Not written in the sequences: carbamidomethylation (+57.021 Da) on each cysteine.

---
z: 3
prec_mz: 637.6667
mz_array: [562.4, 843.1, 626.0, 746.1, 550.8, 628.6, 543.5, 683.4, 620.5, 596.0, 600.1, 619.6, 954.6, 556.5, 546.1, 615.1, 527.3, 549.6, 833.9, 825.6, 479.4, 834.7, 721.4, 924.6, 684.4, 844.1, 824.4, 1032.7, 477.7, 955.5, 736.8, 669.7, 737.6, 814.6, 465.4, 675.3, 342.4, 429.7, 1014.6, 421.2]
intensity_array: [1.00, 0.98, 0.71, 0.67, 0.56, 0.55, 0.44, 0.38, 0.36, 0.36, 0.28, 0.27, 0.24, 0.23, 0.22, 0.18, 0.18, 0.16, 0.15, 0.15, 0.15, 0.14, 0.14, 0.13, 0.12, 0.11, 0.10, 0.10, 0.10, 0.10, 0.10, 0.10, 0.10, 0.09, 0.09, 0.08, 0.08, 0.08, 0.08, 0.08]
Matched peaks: 546.1 is y4, 683.4 is y5 +H, 342.4 is y5++, 954.6 is y8 +GTL, 477.7 is y8++, 527.3 is y9++ +V, 596.0 is y10++ +H, 746.1 is y13++ +GQD, 814.6 is y14++ +H, 543.5 is y14+++, 843.1 is y15++ +G, 562.4 is y15+++, 600.1 is y16+++ +I, 421.2 is b4, 721.4 is b7 +GQD, 429.7 is b8++ +H, 479.4 is b9++ +V, 1014.6 is b10 +G, 615.1 is b12++ +TL, 549.6 is b11-H2O++, 684.4 is y5 13C, 955.5 is y8 13C
Call: LIGHGQDHVGTLHYTPR(+10) - 99%
Calculated mass: 1909.9786 Da | Error: -0.2 ppm | Cleavages seen: 10 of 16 | From protein: ATP-dependent Clp protease ATP-binding subunit ClpC (clpC, Q99W78) | Protein positions: 67-83 | Taxon: Staphylococcus aureus | Measured neutral mass: 1909.978 Da | Order not shown by the fragments: G5-D7, T11-L12, Y14-R17

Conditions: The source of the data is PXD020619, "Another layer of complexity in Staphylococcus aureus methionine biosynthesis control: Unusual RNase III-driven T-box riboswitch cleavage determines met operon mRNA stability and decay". Taxon: Staphylococcus aureus subsp. aureus str. Newman. Conditions of this sample: strain: Newman; material: cells; medium: chemically defined medium without methionine; treatment: methionine addition after methionine deprivation; dose: 10 mM methionine. Proteins were subjected to digestion with trypsin. Expect fragment mass errors of up to 0.5 m/z.